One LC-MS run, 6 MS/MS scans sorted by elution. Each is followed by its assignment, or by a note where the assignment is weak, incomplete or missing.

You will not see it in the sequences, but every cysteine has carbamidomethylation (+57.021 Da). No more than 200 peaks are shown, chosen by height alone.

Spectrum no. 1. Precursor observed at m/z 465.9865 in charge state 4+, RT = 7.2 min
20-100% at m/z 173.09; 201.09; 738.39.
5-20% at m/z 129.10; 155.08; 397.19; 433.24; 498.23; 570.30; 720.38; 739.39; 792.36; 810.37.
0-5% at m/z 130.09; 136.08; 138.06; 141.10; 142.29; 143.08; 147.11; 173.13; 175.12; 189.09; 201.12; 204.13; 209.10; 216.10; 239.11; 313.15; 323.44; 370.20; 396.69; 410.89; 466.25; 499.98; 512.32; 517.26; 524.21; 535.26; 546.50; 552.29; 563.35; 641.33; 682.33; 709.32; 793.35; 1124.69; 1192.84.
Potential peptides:
1. AETSAHTPSQIPAHTQGK 0.90
Molecular formula: C78H125N25O28
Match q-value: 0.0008
Source protein: Uncharacterized protein (SMACR_07780, A0A8S8ZNL8)
Residues: 540-557
Organism: Sordaria macrospora
Explained peaks: 738.39 is y7; 173.09 is a2; 201.09 is b2; 739.39 is y7 iso1; 570.30 is y5; 720.38 is y7-18; 433.24 is y4; 397.19 is internal TSAH; 313.15 is internal PSQ; 641.33 is y6; 239.11 is internal HT; 535.26 is internal PAHTQ; 130.09 is y1-17; 147.11 is y1; 552.29 is y5-18; 189.09 is internal TS; 216.10 is internal SQ; 209.10 is internal AH; 204.13 is y2

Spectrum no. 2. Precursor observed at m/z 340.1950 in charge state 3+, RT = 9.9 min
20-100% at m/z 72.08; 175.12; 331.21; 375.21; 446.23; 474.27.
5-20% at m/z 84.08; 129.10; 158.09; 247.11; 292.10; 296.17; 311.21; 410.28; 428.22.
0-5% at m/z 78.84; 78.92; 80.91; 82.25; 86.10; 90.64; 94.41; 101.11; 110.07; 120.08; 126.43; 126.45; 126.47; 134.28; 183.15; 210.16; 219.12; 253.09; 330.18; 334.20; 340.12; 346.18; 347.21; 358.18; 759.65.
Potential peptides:
1. KVM(ox)VVDGVR 0.99
Molecular formula: C43H79N13O13S
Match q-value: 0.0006
Source protein: DCG1 protein (SMACR_06924, A0A8S8ZVU8)
Residues: 242-250
Organism: Sordaria macrospora
Explained peaks: 72.08 is imm(V); 331.21 is y3; 474.27 is b4; 175.12 is y1; 375.21 is b3; 84.08 is imm(K-17); 247.11 is internal VM(ox); 428.22 is y4-18; 311.21 is b3-64; 158.09 is y1-17; 410.28 is b4-64; 358.18 is b3-17; 346.18 is internal VM(ox)V; 347.21 is a3; 219.12 is internal VM(ox)-28; 101.11 is a1; 210.16 is b2-18

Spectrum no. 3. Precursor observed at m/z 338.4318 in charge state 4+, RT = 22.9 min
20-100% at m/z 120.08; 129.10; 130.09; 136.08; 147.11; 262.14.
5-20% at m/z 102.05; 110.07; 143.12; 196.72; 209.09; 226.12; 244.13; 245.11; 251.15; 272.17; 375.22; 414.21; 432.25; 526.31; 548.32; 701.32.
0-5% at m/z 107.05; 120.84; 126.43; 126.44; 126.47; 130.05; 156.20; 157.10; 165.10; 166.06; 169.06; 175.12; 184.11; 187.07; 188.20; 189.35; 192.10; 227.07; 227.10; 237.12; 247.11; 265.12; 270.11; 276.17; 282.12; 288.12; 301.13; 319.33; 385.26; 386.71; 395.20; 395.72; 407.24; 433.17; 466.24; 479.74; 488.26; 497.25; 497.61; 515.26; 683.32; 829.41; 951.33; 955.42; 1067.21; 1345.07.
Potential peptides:
1. FKLHYTEGIDK 0.99
Molecular formula: C63H95N15O18
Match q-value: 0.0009
Source protein: Dehydrogenase FUB6 (SMACR_05844, A0A8S8ZIN7)
Residues: 320-330
Organism: Sordaria macrospora
Explained peaks: 262.14 is y2; 129.10 is y1-18; 120.08 is imm(F); 136.08 is imm(Y); 147.11 is y1; 130.09 is y1-17; 245.11 is y2-17; 414.21 is internal LHY; 110.07 is imm(H); 251.15 is internal LH; 375.22 is y3; 526.31 is b4; 432.25 is y4; 244.13 is y2-18; 102.05 is imm(E); 515.26 is internal LHYT; 276.17 is b2; 386.71 is b6-18^2; 479.74 is b8-18^2; 265.12 is internal YT; 301.13 is internal HY; 270.11 is internal TEG-18; 395.72 is b6^2; 237.12 is internal YT-28; 169.06 is internal EG-18; 288.12 is internal TEG; 247.11 is internal YT-18; 187.07 is internal EG
Apparently also in the isolation window: HGSLAYLPR (3+, m/z 338.52): 175.12 is y1; 272.17 is y2; 282.12 is b3; 385.26 is y3; 395.20 is b4; 466.24 is b5; 548.32 is y4

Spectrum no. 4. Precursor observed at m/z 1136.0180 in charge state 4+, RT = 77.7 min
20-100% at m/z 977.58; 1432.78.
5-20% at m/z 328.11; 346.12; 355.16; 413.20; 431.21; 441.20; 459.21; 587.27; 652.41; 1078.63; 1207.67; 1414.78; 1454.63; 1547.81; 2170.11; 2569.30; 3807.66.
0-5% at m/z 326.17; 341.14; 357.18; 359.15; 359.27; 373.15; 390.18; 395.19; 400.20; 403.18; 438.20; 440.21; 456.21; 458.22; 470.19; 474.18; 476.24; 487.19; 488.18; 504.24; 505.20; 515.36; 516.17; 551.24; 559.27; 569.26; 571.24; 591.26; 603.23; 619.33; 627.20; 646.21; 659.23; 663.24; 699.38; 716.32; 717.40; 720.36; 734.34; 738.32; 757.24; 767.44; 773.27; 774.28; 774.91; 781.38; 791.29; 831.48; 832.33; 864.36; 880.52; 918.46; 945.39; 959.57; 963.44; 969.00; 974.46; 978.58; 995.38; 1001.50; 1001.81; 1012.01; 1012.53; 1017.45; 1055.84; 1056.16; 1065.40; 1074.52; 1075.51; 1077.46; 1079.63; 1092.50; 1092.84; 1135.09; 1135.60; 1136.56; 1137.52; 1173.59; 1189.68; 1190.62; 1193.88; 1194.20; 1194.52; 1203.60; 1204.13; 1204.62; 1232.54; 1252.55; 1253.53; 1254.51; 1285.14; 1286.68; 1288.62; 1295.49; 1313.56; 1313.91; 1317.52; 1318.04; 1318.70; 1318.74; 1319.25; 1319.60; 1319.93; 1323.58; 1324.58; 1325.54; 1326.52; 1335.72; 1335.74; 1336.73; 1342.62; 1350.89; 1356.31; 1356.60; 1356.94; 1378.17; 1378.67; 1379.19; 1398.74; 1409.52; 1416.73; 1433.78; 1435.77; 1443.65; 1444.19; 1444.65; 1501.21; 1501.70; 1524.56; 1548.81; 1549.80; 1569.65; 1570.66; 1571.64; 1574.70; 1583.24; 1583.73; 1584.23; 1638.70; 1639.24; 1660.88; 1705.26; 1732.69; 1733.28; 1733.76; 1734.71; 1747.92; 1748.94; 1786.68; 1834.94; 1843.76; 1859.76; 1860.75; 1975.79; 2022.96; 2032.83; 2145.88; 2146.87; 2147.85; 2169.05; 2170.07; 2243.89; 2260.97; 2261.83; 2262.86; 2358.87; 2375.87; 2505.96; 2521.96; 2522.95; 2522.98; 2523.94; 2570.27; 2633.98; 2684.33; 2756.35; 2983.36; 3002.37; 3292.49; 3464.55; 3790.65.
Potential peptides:
1. ETDIQFNDNGDQYDMADYHVFSTSSLDPQETPIDHGVVLK 0.99
Molecular formula: C197H290N50O72S
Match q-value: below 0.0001
Source protein: Xylosidase/arabinosidase (SMACR_06817, A0A8S8ZLJ4)
Residues: 31-70
Organism: Sordaria macrospora
Explained peaks: 1432.78 is y13; 977.58 is y9; 1078.63 is y10; 346.12 is b3; 413.20 is internal SLDP; 1207.67 is y11; 652.41 is y6; 1547.81 is y14; 1414.78 is y13-18; 328.11 is b3-18; 2170.11 is y20; 441.20 is b4-18; 3807.66 is y34; 431.21 is a4; 355.16 is internal PQE; 587.27 is b5; 459.21 is b4; 2569.30 is y23; 3464.55 is y31; 767.44 is y7; 2684.33 is y24; 515.36 is y5; 456.21 is internal PQET; 734.34 is b6; 569.26 is b5-18; 3790.65 is y34-17; 1501.70 is y27^2 iso1; 359.27 is y3; 716.32 is b6-18; 357.18 is internal DIQ; 1378.67 is y25^2 iso1; 1318.70 is y12-17; 458.22 is internal TDIQ; 1012.01 is y19^2; 1834.94 is y17; 487.19 is internal ADYH; 1549.80 is y14 iso2; 978.58 is y9 iso1; 1747.92 is y16; 880.52 is y8; 1335.74 is y12; 1433.78 is y13 iso1; 470.19 is internal DPQE; 945.39 is b8-18; 959.57 is y9-18; 403.18 is internal SSLD; 1336.73 is y12 iso1; 505.20 is internal QFND; 1748.94 is y16 iso1; 341.14 is internal DPQ; 1786.68 is b15; 1501.21 is y27^2; 1548.81 is y14 iso1; 1077.46 is b9; 1660.88 is y15; 1190.62 is y11-17; 1285.14 is y23^2; 400.20 is internal YHV; 1079.63 is y10 iso1; 1203.60 is y22^2; 390.18 is internal QFN; 359.15 is internal QET; 326.17 is internal LDP; 559.27 is a5; 1378.17 is y25^2

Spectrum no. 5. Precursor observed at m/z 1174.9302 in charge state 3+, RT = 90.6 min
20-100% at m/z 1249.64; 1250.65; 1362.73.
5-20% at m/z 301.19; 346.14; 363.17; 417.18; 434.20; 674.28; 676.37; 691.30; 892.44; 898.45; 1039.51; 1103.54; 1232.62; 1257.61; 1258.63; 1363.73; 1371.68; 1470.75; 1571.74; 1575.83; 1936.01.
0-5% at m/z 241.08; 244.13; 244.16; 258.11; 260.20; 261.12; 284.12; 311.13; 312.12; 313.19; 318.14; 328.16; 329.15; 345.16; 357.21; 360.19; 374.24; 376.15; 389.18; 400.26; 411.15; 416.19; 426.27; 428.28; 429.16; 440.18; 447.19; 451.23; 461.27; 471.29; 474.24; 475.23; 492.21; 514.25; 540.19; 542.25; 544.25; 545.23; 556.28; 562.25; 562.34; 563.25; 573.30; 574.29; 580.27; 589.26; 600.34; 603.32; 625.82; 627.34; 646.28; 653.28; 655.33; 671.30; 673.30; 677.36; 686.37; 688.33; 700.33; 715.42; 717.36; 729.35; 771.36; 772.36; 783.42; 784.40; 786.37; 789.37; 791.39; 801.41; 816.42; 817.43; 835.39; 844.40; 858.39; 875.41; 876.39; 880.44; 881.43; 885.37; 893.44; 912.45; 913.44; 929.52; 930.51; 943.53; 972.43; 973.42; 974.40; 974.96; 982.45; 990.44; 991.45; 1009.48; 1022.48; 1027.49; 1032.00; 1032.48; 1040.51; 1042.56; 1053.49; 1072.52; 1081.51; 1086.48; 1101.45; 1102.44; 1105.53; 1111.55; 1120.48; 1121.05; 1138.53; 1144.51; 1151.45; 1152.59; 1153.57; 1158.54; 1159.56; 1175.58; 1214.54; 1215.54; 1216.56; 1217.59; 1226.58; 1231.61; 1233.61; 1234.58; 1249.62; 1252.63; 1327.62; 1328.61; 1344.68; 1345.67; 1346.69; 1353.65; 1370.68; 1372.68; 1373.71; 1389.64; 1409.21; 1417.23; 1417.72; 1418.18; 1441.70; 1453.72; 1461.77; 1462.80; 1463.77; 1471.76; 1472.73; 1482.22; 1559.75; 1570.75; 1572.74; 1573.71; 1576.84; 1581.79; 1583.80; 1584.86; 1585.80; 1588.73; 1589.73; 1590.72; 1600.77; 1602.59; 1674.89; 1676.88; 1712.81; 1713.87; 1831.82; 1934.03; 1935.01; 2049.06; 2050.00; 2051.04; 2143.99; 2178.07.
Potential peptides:
1. QAYAQEPDSELLKDPYVNVLPLFTDNTSNIK 0.99
Molecular formula: C158H244N38O53
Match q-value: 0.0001
Source protein: Ankyrin repeat protein (SMACR_04900, A0A8S8ZRJ0)
Residues: 44-74
Organism: Sordaria macrospora
Explained peaks: 1249.64 is y11; 1362.73 is y12; 1250.65 is y11 iso1; 363.17 is b3; 1039.51 is y9; 674.28 is b6-17; 1575.83 is y14; 346.14 is b3-17; 892.44 is y8; 1571.74 is b14-17; 417.18 is b4-17; 1363.73 is y12 iso1; 691.30 is b6; 676.37 is y6; 1232.62 is y11-17; 434.20 is b4; 545.23 is b5-17; 2143.99 is b19-17; 258.11 is internal QE; 542.25 is internal PDSEL; 261.12 is internal PY; 1328.61 is b12-17; 655.33 is internal PDSELL; 791.39 is y7; 673.30 is b6-18; 1576.84 is y14 iso1; 573.30 is internal PYVNV; 1152.59 is y10; 429.16 is internal EPDS; 688.33 is internal PLFTDN; 1588.73 is b14; 360.19 is internal PYV; 492.21 is internal YAQE; 416.19 is b4-18; 1472.73 is b26-17^2; 1214.54 is b11-18; 345.16 is b3-18; 544.25 is b5-18; 461.27 is y4; 1674.89 is y15; 376.15 is internal DPY; 329.15 is internal AQE; 1072.52 is b19-17^2; 1022.48 is y9-17; 1590.72 is b14 iso2; 1327.62 is b12-18; 1040.51 is y9 iso1; 562.25 is b5; 1215.54 is b11-18 iso1; 313.19 is internal VNV; 893.44 is y8 iso1; 875.41 is y8-17; 1101.45 is b10-18; 1102.44 is b10-17; 1589.73 is b14 iso1; 374.24 is y3; 786.37 is b14-17^2; 1572.74 is b14-17 iso1; 1570.75 is b14-18; 357.21 is y3-17; 244.13 is internal KD; 885.37 is b8-18; 1831.82 is b16-17; 260.20 is y2; 311.13 is internal AQE-18; 426.27 is internal VNVL

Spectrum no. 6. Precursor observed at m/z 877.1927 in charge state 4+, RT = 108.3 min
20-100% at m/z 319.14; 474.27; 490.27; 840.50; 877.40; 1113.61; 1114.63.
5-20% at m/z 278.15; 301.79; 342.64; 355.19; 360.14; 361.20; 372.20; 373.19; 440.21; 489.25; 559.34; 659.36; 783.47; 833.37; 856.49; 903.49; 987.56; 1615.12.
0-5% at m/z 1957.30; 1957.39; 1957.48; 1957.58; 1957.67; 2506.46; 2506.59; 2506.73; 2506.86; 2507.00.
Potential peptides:
1. GNFVAPTLLTDVNHTMTVM(ox)TEETFGPVIPVMK 0.30
2. GNFVAPTLLTDVNHTM(ox)TVMTEETFGPVIPVMK 0.25
3. anything else 0.45
Explained peaks for the first candidate: 474.27 is y4; 319.14 is b3; 840.50 is y8; 987.56 is y9; 783.47 is y7; 278.15 is y2; 489.25 is b5

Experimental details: Species: Sordaria macrospora. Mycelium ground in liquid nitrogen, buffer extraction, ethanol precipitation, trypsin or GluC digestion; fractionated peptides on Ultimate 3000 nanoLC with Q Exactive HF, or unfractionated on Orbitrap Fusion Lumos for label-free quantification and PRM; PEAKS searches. Sample details: strain: R19027 (wild type); genotype: wild type; genome: PRJNA391581; material: mycelium; time: 7 days; medium: BMM liquid medium; method: trypsin digestion, pH 8. The digestion used trypsin.